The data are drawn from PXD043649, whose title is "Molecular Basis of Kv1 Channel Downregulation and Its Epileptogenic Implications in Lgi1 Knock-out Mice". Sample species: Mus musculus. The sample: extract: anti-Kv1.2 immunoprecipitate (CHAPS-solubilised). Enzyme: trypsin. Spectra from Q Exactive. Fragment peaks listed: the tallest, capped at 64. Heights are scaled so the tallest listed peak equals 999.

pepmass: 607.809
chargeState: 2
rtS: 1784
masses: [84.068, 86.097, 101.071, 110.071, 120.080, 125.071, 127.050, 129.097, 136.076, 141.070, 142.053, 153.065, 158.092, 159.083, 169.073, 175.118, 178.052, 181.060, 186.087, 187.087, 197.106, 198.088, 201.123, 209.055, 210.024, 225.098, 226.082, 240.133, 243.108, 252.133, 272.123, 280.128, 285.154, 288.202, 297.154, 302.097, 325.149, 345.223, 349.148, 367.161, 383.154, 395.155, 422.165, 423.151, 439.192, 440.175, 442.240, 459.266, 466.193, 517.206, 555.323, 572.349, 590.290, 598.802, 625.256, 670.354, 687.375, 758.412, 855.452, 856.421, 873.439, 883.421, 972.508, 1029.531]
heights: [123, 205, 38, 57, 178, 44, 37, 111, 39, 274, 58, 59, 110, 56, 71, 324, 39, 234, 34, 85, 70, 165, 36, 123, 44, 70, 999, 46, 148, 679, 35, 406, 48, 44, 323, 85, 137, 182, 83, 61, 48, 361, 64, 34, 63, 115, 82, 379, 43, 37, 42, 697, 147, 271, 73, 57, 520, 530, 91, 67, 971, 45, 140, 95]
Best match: [+57.0215]-QGVDADINGLR (confidence 70%); else none of these (confidence 30%)
Measured neutral mass: 1213.603 Da
Fragment annotation: b_2-NH3 (226.08), y_8 (873.44), y_5 (572.35), y_7 (758.41), y_6 (687.38), y_4 (459.27), y_1 (175.12), parent-H2O(2+) (598.80), Imm-L/I (86.10), y_3 (345.22), b_2 (243.11), y_9 (972.51), b_3-NH3 (325.15), b_4-NH3 (440.18), a_1 (158.09), y_10 (1029.53), int(DAD) (302.10), y_4-NH3 (442.24), b_6-H2O (625.26), b_2-H2O (225.10), y_8-NH3 (856.42), b_4-H2O (439.19), y_6-NH3 (670.35), int(ING) (285.15), y_2 (288.20), y_5-NH3 (555.32), Imm-Q (101.07), int(GVD) (272.12), b_1 (186.09)